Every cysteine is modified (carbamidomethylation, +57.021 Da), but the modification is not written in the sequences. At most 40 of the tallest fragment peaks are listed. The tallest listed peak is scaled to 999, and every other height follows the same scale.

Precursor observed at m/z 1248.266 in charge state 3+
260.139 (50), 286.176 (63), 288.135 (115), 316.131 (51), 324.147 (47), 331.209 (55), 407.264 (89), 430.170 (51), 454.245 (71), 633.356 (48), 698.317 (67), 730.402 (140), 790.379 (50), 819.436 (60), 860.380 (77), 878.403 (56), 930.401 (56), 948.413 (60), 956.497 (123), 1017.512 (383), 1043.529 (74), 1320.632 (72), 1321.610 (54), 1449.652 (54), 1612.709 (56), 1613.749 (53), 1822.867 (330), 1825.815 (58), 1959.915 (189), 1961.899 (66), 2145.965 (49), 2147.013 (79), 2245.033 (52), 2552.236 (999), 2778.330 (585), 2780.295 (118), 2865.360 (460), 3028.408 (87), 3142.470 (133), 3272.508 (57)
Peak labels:
y3: 331.209
y7: 790.379
y10: 1017.512
y13: 1320.632
y14: 1449.652
y15: 1612.709
y17: 1822.867
y18: 1959.915
y19: 2145.965
y20: 2245.033
y23: 2552.236
y25: 2778.330
y26: 2865.360
y27: 3028.408
y28: 3142.470
b3: 286.176
b7: 878.403
b28++: 1613.749
b4-H2O: 454.245
b6-NH3: 698.317
b7-H2O: 860.380
b8-NH3: 948.413
internal-TW-CO: 260.139
internal-TW: 288.135
internal-PPLV: 407.264
internal-WEN: 430.170
internal-PEPPLV: 633.356
internal-PPLVWH: 730.402
Match: LATWENYSPEPPLVWHPIYESTDGGLSWGEVGR
Confidence: 99%
Mods: none | Molecular formula: C173H244N42O52 | Theoretical neutral mass: 3741.7740 Da | Matched intensity: 84% | Backbone bonds with an ion: 17 of 32 | Measured neutral mass: 3741.776 Da | Peptide ends: one end was not made by the enzyme | Order not shown by the fragments: L1-T3, W4-E5, P9-E10, P11-L13, P17-I18, S21-D23, G24-L26, S27-W28, G29-E30, V31-R33

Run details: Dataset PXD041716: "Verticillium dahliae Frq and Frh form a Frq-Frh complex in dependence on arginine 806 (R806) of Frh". The material is from Verticillium dahliae JR2. The study tests whether the clock proteins Frq and Frh of the plant pathogenic fungus Verticillium dahliae form a complex, and whether this depends on arginine 806 of Frh. GFP pull-downs from strains expressing Frh-GFP or Frh(R806H)-GFP were compared with a wild-type control carrying free GFP, in three biological replicates. Experimental condition: strain: JR2; material: mycelium; medium: simulated xylem medium; time: 2 days; extract: GFP pull-down eluate. Proteolytic enzyme: trypsin. MS instrument: Q Exactive HF. The peak lists were processed by MaxQuant, which moves fragments of known charge to their 1+ m/z.